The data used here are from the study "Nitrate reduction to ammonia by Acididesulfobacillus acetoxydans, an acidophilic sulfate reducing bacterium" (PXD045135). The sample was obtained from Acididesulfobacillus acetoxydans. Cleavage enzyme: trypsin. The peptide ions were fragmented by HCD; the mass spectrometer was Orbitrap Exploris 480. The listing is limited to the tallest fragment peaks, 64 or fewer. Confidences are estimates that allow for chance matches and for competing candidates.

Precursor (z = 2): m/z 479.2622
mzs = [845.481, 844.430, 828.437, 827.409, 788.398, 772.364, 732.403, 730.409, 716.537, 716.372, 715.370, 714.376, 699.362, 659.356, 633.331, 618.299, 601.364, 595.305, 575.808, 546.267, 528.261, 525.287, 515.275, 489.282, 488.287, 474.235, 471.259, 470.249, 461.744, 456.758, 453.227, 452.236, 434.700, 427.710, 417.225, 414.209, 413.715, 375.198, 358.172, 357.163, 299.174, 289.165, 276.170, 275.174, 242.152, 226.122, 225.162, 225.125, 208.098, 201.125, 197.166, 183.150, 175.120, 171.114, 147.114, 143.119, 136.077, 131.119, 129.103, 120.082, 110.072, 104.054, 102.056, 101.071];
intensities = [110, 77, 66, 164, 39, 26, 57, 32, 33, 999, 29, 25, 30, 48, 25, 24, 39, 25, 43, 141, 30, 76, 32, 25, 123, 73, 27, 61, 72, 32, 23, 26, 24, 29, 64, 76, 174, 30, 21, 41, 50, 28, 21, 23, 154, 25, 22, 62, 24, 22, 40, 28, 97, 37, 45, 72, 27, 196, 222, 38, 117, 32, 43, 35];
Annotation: 175.120 = y1 +R, 289.165 = y2 +N, 417.225 = y3 +Q, 546.267 = y4 +E, 659.356 = y5 +L, 716.372 = y6 +G, 844.430 = y7 +Q, 242.152 = b2 +LQ, 299.174 = b3 +G, 528.261 = y4-H2O, 827.409 = y7-NH3, 413.715 = y7-H2O++, 414.209 = y7-NH3++, 225.125 = b2-NH3, 143.119 = internal-GL-CO, 171.114 = internal-GL, 101.071 = Imm-Q, 102.056 = Imm-E
Top candidate: LQGLEQNR (99%)
Mods: none; Elemental formula: C39H68N14O14; Calculated mass: 956.5039 Da; Backbone bonds with an ion: 7 of 7; Protein match: Probable RNA and SrmB- binding site of polymerase A (DEACI_1963, A0A8S0Y3P8); Species: Acididesulfobacillus acetoxydans; Order not shown by the fragments: none